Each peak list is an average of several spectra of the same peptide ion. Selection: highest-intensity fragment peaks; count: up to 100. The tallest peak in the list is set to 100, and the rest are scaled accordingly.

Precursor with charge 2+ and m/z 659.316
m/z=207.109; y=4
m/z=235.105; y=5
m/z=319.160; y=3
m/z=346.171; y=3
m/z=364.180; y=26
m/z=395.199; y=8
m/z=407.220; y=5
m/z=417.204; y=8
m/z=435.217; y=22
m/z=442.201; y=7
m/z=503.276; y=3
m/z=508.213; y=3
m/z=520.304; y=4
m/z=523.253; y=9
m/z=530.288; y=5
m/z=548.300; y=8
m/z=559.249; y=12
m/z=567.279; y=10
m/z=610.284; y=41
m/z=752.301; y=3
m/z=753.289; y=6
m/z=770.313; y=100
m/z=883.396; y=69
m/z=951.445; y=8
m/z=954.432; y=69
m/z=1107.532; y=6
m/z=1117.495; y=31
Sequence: SLYALC[Carbamidomethyl]SQYGR, 0.99
Theoretical neutral mass: 1316.6183 Da | Intensity explained: 94% | Backbone bonds with an ion: 7 of 10
Marked peaks: 207.109: int YA-CO, 235.105: int YA, 346.171: b3-H2O, 364.180: b3, 395.199: y3, 407.220: a4, 417.204: b4-H2O, 435.217: b4, 442.201: y7²⁺, 508.213: int YALC[Carbamidomethyl], 520.304: a5, 523.253: y4, 530.288: b5-H2O, 548.300: b5, 559.249: y9²⁺, 610.284: y5, 752.301: y6-H2O, 753.289: y6-NH3, 770.313: y6, 883.396: y7, 954.432: y8, 1117.495: y9

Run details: Sample origin: Zea mays. The experiment used CID for fragmentation.